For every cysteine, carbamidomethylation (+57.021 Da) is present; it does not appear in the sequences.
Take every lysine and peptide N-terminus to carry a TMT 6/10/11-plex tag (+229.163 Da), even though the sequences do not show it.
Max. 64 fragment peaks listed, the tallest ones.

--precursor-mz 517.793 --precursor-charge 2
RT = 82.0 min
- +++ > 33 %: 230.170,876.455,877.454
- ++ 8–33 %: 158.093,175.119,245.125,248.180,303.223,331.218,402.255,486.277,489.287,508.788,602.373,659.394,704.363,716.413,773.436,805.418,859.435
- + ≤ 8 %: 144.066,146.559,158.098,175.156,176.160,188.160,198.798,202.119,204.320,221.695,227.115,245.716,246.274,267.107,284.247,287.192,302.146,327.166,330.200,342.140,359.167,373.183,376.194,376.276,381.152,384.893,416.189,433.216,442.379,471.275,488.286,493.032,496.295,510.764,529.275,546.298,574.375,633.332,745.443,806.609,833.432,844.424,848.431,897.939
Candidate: TASLGGGSR [0.99]
Molecular formula: C39[13C]4H76N13[15N]O15 | Theoretical neutral mass: 1033.5719 Da | From protein: Collagen alpha-1(XVII) chain (COL17A1, Q9UMD9) | Location: 43-51 | Observed mass: 1033.571 Da | Order not fixed by the main ion series: none
Fragment annotation:
158.093 y1-NH3
175.119 y1
230.170 tag ion
245.125 y2-NH3
302.146 y3-NH3
303.223 a1
331.218 b1
359.167 y4-NH3
376.194 y4
402.255 b2
416.189 y5-NH3
433.216 y5
471.275 b3-H2O
489.287 b3
508.788 p-H2O++
529.275 y6-NH3
546.298 y6
574.375 a4
602.373 b4
633.332 y7
659.394 b5
704.363 y8
716.413 b6
745.443 a7
773.436 b7

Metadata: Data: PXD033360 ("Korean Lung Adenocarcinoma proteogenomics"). The sample was taken from Homo sapiens. Proteins were digested with trypsin. Spectra were acquired by HCD fragmentation; the instrument was Q Exactive.